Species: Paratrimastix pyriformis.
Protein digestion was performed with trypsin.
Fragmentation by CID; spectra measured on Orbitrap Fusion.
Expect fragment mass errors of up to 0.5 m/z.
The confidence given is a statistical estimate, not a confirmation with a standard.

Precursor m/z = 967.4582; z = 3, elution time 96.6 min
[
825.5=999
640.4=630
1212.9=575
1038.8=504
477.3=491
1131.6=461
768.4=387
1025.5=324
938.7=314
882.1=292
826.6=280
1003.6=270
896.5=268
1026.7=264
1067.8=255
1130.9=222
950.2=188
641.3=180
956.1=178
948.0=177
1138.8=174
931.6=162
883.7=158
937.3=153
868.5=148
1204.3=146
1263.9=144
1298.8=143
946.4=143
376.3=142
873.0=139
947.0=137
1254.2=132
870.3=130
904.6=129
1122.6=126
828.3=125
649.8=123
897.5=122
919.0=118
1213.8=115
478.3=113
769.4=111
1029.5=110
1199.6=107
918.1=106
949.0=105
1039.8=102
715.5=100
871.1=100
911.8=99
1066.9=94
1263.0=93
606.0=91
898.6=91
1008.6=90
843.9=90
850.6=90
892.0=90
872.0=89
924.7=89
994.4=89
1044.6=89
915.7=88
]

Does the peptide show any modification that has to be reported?
Yes - carbamidomethylation on C5, carbamidomethylation on C12, carbamidomethylation on C15 and a TMT 6/10/11-plex tag on K23.

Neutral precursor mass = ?
It comes to 2899.353 Da, via (m/z − 1.00728) × 3.

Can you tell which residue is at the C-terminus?
Lysine, written K.

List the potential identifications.
LAAFC(+57.02)HAVEQSC(+57.02)VEC(+57.02)IEAGQYTK(+229.16)
Conf.: very strong

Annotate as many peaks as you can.
376.3 is y1 | 477.3 is y2 | 640.4 is y3 | 768.4 is y4 | 825.5 is y5 | 896.5 is y6 | 1025.5 is y7 | 1138.8 is y8 | 1298.8 is y9 | 843.9 is y12^2 | 870.3 is b8 | 882.1 is b15^2 | 938.7 is b16^2 | 1038.8 is b18^2 | 1066.9 is b19^2 | 1130.9 is b20^2 | 1212.9 is b21^2 | 1263.0 is b22^2 | 873.0 is b15-H2O^2 | 1254.2 is b22-H2O^2 | 478.3 is y2 iso1 | 641.3 is y3 iso1 | 769.4 is y4 iso1 | 826.6 is y5 iso1 | 897.5 is y6 iso1

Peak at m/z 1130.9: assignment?
Ion b20^2 is the peak at m/z 1130.9: the first 20 residues (LAAFCHAVEQSCVECIEAGQ), charge 2+.